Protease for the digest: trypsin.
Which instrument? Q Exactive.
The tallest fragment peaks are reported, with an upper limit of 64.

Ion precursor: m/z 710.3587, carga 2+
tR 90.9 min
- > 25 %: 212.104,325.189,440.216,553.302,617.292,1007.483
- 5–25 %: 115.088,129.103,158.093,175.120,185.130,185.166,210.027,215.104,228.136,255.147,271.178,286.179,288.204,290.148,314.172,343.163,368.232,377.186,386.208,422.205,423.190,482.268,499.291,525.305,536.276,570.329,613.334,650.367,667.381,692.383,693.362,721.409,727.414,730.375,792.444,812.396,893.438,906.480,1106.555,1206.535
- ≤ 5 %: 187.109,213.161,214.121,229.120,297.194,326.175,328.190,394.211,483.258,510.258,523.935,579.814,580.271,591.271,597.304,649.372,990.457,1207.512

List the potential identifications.
1) VDVVNYIPTEDR	near certain

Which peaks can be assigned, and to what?
175.120 = y1+; 290.148 = y2+; 617.292 = y5+; 730.375 = y6+; 893.438 = y7+; 1007.483 = y8+; 1106.555 = y9+; 215.104 = b2+; 314.172 = b3+; 158.093 = y1-NH3+; 990.457 = y8-NH3+; 510.258 = b5-NH3+; 187.109 = a2+; 286.179 = a3+; 377.186 = int VNY

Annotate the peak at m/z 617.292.
m/z 617.292 = y5+; the last 5 residues (PTEDR), charge 1+.

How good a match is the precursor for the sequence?
Computed m/z 710.3594, giving -0.9 ppm error.

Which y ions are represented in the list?
y1, y2, y5, y6, y7, y8 and y9.

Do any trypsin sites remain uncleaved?
None.